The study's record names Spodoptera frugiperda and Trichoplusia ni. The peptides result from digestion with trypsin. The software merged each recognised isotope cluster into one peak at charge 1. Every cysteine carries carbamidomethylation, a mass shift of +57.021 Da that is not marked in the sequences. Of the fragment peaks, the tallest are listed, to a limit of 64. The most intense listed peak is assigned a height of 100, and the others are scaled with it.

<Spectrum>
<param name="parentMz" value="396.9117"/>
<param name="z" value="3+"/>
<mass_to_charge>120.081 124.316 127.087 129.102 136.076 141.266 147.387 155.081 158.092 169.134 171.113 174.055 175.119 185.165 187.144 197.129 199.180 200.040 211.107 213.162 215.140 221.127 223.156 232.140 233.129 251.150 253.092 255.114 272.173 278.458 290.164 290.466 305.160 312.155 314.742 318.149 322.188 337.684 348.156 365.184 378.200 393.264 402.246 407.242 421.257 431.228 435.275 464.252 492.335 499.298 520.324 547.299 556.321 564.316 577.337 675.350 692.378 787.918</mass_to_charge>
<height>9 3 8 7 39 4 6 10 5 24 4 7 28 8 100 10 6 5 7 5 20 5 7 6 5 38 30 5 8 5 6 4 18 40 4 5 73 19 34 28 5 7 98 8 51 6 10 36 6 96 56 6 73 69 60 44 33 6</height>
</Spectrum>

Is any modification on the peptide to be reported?
No.

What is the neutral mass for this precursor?
First m/z − 1.00728, then × 3: 1187.713 Da.

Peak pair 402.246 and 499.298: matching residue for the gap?
Measured gap 97.052 versus residue mass 97.053: a match to proline (P).

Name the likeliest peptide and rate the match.
LHAVVIGPGLGR
Est. probability: 0.99

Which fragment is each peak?
402.246 [y4] | 499.298 [y5] | 322.188 [b3] | 556.321 [y6] | 520.324 [b5] | 421.257 [b4] | 251.150 [b2] | 175.119 [y1] | 155.081 [internal GP] | 127.087 [internal GP-CO] | 407.242 [internal HAVV] | 185.165 [internal VI-CO] | 393.264 [a4] | 223.156 [a2] | 232.140 [y2] | 158.092 [y1-NH3] | 213.162 [internal VI] | 171.113 [internal AV]